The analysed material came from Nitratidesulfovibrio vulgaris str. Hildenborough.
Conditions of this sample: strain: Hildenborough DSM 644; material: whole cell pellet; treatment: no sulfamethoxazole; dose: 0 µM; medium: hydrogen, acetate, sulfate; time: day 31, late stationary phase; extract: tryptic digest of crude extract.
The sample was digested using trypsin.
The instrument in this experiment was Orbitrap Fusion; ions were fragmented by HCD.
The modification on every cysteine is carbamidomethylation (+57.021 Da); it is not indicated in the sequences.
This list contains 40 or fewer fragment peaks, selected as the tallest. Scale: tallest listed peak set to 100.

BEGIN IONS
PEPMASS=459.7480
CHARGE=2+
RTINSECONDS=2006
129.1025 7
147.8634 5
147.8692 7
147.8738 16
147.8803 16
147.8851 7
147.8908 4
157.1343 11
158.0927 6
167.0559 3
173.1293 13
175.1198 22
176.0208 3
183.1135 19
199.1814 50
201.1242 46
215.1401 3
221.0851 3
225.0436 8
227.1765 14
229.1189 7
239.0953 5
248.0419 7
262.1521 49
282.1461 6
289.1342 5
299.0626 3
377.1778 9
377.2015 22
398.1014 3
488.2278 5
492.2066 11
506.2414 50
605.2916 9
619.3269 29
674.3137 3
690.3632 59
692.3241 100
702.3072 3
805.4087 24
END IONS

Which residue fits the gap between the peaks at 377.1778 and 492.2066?
A difference of 115.0288 is observed; it matches aspartate (D), residue mass 115.0269.

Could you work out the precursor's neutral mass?
Mass (neutral) 917.481 Da, computed as (m/z − 1.00728) × 2.

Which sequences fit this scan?
ILSIDDSR
Probability correct: 0.99

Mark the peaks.
- y6, 692.3241
- a2, 199.1814
- y2, 262.1521
- LS internal, 201.1242
- y7, 805.4087
- y1, 175.1198
- LS-H2O internal, 183.1135
- b2, 227.1765
- LS-CO internal, 173.1293
- y4, 492.2066
- y5, 605.2916
- y3, 377.1778
- ID internal, 229.1189
- y1-NH3, 158.0927
- y6-H2O, 674.3137

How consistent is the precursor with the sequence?
Compared with the calculated m/z (459.7482), the error amounts to -0.4 ppm.

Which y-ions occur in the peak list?
y1, y2, y3, y4, y5, y6 and y7.

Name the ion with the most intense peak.
The signal at m/z 692.3241 is annotated y6: the last 6 residues (SIDDSR), charge 1+.

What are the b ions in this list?
b2.